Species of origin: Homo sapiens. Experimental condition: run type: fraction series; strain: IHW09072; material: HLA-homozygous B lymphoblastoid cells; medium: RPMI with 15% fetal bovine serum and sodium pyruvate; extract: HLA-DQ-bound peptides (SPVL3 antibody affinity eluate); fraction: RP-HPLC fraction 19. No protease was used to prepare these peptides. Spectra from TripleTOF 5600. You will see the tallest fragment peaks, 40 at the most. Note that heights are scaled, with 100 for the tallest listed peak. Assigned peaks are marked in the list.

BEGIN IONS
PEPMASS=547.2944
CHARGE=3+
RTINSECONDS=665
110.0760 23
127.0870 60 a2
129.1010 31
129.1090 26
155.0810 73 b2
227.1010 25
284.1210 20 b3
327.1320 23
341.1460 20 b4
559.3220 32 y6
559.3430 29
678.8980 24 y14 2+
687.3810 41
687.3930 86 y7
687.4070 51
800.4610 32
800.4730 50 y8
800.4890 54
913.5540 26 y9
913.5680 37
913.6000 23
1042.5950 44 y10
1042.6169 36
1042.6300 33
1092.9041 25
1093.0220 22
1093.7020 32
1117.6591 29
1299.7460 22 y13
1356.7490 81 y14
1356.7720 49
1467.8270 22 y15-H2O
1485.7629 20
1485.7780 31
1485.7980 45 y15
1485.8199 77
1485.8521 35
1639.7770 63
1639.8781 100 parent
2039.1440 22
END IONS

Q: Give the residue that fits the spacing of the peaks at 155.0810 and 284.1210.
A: Subtraction gives 129.0400, which matches the residue mass of glutamate (E) (129.0426).

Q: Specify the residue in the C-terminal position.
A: Residue: glycine (G).

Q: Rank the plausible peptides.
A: GPEGGTVELIQGRAAKG (0.99)